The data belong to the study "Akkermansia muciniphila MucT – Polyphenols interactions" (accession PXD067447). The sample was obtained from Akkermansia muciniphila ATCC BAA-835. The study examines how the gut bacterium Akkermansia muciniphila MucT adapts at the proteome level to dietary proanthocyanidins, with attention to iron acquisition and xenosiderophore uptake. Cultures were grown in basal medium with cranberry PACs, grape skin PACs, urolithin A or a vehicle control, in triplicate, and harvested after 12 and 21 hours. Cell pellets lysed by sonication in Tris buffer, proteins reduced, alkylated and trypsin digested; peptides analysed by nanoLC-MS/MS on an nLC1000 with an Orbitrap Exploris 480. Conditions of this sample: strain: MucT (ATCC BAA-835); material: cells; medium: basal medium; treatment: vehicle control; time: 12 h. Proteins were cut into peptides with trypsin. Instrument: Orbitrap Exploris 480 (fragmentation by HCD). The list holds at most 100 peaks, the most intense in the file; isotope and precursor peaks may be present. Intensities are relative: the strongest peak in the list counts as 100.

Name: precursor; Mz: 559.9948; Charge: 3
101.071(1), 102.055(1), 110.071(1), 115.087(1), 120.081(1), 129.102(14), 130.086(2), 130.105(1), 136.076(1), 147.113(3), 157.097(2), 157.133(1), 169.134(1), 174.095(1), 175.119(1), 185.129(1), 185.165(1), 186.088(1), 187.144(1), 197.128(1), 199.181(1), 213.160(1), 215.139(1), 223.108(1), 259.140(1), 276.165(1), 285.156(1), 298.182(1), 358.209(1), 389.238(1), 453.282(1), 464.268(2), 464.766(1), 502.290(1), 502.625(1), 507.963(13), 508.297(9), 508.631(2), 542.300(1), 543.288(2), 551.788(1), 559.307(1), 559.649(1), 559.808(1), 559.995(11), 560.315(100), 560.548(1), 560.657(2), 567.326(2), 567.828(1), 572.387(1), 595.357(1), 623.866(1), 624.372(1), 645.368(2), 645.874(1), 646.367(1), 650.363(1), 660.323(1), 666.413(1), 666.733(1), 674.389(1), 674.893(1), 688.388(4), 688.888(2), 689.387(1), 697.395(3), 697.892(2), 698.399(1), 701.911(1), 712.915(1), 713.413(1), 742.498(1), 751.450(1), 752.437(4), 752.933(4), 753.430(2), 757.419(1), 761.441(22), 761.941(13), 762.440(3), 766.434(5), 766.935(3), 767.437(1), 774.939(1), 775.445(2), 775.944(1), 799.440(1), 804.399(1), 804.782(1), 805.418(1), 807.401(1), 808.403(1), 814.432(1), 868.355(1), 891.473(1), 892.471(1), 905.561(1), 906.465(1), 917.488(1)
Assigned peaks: imm E 102.055; a2 129.102; y1-NH3 130.086; a2 isotope 130.105; y1 147.113; b2 157.097; internal VP-CO 169.134; internal VP 197.128; y3 389.238; y8 2+ 464.268; y8 2+ isotope 464.766; y13 3+ 507.963; y13 3+ isotope 508.297; y13 3+ 2nd isotope 508.631; prec 3+ 559.995; internal PVRLE 595.357; b12 2+ 645.368; b12 2+ isotope 645.874; b13 2+ 701.911; y12 2+ 712.915; y12 2+ isotope 713.413; b7 751.450; y13-H2O 2+ 752.437; y13-NH3 2+ 752.933; y13-NH3 2+ isotope 753.430; y6 757.419; y13 2+ 761.441; y13 2+ isotope 761.941; y13 2+ 2nd isotope 762.440; b14 2+ 766.434; b14 2+ isotope 766.935; b14 2+ 2nd isotope 767.437; y7 814.432
Proposed peptide: GVPVRLEIGPRDLEK
Est. probability: 0.99
Mods: none | Chemical formula: C74H128N22O22 | Calculated mass: 1676.9574 Da | Precursor mass error: +3.1 ppm | Explained intensity: 44% | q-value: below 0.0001 | Species: Akkermansia muciniphila | Precursor neutral mass: 1676.963 Da | Stretches of unproven order: G1-V2, V4-E7, P10-D12